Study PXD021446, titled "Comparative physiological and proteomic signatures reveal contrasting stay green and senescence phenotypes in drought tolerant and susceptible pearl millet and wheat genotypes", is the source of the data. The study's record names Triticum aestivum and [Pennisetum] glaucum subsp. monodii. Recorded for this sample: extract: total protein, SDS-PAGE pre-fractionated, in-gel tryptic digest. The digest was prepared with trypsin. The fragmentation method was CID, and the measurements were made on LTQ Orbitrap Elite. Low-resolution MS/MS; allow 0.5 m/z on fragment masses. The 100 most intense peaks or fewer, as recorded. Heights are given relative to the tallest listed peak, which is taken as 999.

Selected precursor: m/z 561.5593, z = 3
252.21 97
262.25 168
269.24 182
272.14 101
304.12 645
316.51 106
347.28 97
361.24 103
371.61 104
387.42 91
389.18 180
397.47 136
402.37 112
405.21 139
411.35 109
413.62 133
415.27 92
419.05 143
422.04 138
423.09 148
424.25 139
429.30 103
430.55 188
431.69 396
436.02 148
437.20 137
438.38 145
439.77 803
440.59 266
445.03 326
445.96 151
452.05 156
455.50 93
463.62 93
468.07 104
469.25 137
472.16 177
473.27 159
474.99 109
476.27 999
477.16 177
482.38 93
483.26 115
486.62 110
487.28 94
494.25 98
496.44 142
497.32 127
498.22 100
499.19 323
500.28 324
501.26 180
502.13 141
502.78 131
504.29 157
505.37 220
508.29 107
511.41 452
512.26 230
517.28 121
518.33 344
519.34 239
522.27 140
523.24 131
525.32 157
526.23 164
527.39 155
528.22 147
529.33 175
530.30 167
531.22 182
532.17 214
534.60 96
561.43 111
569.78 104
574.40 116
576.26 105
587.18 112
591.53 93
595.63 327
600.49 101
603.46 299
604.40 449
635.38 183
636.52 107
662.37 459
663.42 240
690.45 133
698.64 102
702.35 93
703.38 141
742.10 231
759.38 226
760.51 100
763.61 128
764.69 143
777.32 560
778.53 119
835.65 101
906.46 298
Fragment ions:
mz,ion
304.12,y2
389.18,y7++
476.27,y4
477.16,y4 M+1
511.41,b9++
529.33,y5-H2O
604.40,b11++
662.37,y6
663.42,y6 M+1
690.45,b13++
702.35,b6
759.38,b7
760.51,b7 M+1
777.32,y7
906.46,b8
Proposed sequence: SNNRDDGFDDAGDER
Conf.: 99%
Lower-ranked matches: none found
Modifications: none | Theoretical neutral mass: 1681.6564 Da | Bonds covered: 6 of 14 | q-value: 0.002 | Precursor neutral mass: 1681.656 Da | Stretches of unproven order: S1-D6, D10-A11, G12-D13, E14-R15